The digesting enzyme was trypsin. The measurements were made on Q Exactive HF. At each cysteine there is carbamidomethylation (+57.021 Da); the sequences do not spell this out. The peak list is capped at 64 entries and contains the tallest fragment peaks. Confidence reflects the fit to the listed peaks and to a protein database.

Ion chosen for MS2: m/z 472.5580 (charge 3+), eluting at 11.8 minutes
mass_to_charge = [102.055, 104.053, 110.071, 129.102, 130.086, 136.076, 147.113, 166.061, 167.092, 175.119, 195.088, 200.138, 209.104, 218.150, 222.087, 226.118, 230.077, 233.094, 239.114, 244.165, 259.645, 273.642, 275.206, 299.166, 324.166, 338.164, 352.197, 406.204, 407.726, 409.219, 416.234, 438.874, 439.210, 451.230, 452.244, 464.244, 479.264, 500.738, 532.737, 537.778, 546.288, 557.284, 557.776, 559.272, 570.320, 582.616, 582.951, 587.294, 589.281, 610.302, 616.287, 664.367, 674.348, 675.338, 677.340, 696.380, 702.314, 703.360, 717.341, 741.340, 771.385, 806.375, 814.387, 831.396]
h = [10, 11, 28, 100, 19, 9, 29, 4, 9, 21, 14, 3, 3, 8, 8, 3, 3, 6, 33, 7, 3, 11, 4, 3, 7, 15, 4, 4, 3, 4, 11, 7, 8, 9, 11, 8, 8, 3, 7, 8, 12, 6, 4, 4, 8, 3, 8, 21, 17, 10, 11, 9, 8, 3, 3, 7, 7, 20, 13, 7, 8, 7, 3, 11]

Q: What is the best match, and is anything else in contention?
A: THLGHEMMGM[Oxidation]KK, probability 90%; else THLGHEMM[Oxidation]GMKK, probability 5%

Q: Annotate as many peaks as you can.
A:
ion	m/z
Imm-E	102.055
Imm-M	104.053
Imm-H	110.071
y1-H2O	129.102
y1-NH3	130.086
y1	147.113
b2	239.114
b5++	273.642
y2	275.206
b6++	338.164
b3	352.197
b4	409.219
y11+++	438.874
y11+++ iso1	439.210
y4	479.264
y9-CH4SO++	500.738
y9++	532.737
y10++	589.281
y5	610.302
y6	741.340